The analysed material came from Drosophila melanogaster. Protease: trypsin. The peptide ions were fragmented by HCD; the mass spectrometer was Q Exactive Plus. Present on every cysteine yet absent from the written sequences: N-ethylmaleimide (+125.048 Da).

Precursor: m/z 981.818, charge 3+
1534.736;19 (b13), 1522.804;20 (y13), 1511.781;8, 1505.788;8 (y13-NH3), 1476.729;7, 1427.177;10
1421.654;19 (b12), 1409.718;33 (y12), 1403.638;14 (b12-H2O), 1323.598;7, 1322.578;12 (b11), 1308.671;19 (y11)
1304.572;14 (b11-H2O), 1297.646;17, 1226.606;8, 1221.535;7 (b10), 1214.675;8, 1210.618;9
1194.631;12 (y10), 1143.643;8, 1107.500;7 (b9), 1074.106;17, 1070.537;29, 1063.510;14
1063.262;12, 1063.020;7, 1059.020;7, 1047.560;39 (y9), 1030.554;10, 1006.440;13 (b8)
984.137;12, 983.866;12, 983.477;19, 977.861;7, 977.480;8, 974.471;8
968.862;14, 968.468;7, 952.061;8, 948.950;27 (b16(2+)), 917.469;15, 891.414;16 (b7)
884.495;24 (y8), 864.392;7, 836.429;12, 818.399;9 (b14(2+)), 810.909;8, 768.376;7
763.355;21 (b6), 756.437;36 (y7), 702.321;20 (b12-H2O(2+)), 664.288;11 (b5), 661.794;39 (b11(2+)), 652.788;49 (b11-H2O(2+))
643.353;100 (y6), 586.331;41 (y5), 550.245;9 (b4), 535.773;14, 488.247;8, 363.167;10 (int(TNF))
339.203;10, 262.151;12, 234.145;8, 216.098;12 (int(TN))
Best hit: CHALNVQDTNTVITNFYQIGPNTVR, probability 0.99
Mods: only the fixed ones
Molecular formula: C128H199N37O41S
Calculated mass: 2942.4345 Da
Explained intensity: 64%
Bonds covered: 17 of 24
Protein match: RE02581p (Nrd1, Q5U158)
Species: Drosophila melanogaster
Neutral mass: 2942.432 Da
Order not fixed by the main ion series: C1-L4, P21-R25